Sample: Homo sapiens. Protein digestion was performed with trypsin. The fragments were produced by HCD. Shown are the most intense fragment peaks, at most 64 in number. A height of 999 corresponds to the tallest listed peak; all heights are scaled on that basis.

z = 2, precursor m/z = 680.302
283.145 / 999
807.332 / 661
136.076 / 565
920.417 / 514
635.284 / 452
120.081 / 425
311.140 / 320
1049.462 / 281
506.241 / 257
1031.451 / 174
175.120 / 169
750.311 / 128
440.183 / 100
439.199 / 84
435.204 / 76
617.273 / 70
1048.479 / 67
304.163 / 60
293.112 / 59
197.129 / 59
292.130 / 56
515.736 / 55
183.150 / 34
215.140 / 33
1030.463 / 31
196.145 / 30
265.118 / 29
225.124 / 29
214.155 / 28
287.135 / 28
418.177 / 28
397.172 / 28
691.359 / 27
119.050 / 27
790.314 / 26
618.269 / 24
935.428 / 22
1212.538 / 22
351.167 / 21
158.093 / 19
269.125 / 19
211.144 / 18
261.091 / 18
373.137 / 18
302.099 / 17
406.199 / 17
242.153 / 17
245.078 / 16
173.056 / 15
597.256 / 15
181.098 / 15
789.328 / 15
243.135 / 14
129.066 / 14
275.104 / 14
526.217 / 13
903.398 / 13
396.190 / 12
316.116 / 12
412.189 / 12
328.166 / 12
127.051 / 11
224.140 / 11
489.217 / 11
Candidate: FYQ[Deamidated]LGDEAMER, uncertain, 55% / FYQLGDEAMER via the M+1 peak, uncertain, 45%
Ions assigned (best match): 175.120 = y1+ | 304.163 = y2+ | 435.204 = y3+ | 506.241 = y4+ | 635.284 = y5+ | 750.311 = y6+ | 807.332 = y7+ | 920.417 = y8+ | 1049.462 = y9+ | 311.140 = b2+ | 440.183 = b3+ | 158.093 = y1-NH3+ | 287.135 = y2-NH3+ | 418.177 = y3-NH3+ | 489.217 = y4-NH3+ | 617.273 = y5-H2O+ | 789.328 = y7-H2O+ | 903.398 = y8-NH3+ | 1031.451 = y9-H2O+ | 283.145 = a2+ | 412.189 = a3+ | 173.056 = int(GD) | 215.140 = int(Q[Deamidated]L-CO) | 243.135 = int(Q[Deamidated]L) | 245.078 = int(DE) | 261.091 = int(ME) | 265.118 = int(YQ[Deamidated]-CO) | 293.112 = int(YQ[Deamidated]) | 302.099 = int(GDE) | 316.116 = int(DEA) | 373.137 = int(GDEA) | 406.199 = int(YQ[Deamidated]L) | 120.081 = F immonium | 136.076 = Y immonium